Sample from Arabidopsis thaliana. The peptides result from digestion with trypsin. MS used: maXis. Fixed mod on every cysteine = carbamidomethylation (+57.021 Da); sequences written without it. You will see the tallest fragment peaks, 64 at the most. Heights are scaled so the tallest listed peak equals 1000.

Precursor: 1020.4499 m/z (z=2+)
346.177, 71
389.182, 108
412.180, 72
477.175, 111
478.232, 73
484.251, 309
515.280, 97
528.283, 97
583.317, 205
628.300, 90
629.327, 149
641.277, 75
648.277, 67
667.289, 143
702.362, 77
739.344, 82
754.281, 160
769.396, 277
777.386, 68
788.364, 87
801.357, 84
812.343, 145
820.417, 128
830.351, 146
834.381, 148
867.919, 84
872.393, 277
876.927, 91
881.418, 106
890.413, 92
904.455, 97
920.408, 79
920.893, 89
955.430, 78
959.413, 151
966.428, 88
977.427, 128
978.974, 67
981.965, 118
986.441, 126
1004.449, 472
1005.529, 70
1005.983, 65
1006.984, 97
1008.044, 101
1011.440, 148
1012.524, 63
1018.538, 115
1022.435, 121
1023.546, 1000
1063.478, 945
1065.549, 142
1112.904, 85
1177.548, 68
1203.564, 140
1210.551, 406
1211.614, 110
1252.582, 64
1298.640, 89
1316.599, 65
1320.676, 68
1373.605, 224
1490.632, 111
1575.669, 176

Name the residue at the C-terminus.
Lysine, K.

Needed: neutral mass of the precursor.
2038.885 Da, i.e. (m/z − 1.00728) × 2.

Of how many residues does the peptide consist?
Residues: 17.

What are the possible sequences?
VTYTSDYFPELMDMAEK
Confidence: confident

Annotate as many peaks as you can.
478.232 -> y4; 966.428 -> y8; 1063.478 -> y9; 1210.551 -> y10; 1373.605 -> y11; 1575.669 -> y13; 920.408 -> y15^2; 667.289 -> b6; 830.351 -> b7; 977.427 -> b8; 1316.599 -> b11; 346.177 -> b3-H2O; 812.343 -> b7-H2O; 959.413 -> b8-H2O; 1011.440 -> precursor-H2O^2

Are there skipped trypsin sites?
Zero.

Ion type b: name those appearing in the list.
b6, b7, b8 and b11.